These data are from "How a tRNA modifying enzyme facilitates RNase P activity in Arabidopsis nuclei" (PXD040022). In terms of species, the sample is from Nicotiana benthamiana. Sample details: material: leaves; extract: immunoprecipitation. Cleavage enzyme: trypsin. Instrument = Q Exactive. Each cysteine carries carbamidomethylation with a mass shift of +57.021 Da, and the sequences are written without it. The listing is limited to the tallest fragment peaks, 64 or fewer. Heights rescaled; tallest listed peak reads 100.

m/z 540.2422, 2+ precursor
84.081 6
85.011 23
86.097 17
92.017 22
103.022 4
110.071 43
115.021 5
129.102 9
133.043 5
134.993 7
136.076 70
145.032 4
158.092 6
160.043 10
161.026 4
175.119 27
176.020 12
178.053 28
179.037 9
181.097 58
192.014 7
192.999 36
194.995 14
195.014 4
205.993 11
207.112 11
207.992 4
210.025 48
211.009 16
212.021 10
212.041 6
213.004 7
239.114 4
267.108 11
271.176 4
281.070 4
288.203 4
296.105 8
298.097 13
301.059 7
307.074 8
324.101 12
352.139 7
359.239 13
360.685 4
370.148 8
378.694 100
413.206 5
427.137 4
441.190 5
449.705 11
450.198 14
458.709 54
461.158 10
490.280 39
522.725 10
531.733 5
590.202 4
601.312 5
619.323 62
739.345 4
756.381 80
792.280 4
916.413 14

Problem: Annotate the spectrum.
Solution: 175.12 -> y1 +R, 288.20 -> y2 +L, 359.24 -> y3 +A, 490.28 -> y4 +M, 619.32 -> y5 +E, 756.38 -> y6 +H, 378.69 -> y6^2+, 916.41 -> y7 +C, 458.71 -> y7^2+, 324.10 -> b2 +YC, 461.16 -> b3 +H, 590.20 -> b4 +E, 792.28 -> b6 +MA, 158.09 -> y1-NH3, 271.18 -> y2-NH3, 601.31 -> y5-H2O, 449.71 -> y7-H2O^2+, 450.20 -> y7-NH3^2+, 296.11 -> a2, 531.73 -> prec-NH3^2+, 239.11 -> int HE-CO, 267.11 -> int HE, 298.10 -> int CH, 427.14 -> int CHE, 86.10 -> imm(L/I), 110.07 -> imm(H), 133.04 -> imm(C(cam)), 136.08 -> imm(Y)

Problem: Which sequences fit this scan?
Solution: YCHEMALR
Certainty: very strong
Could also be: nothing close

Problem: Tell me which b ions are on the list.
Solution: b2, b3, b4 and b6.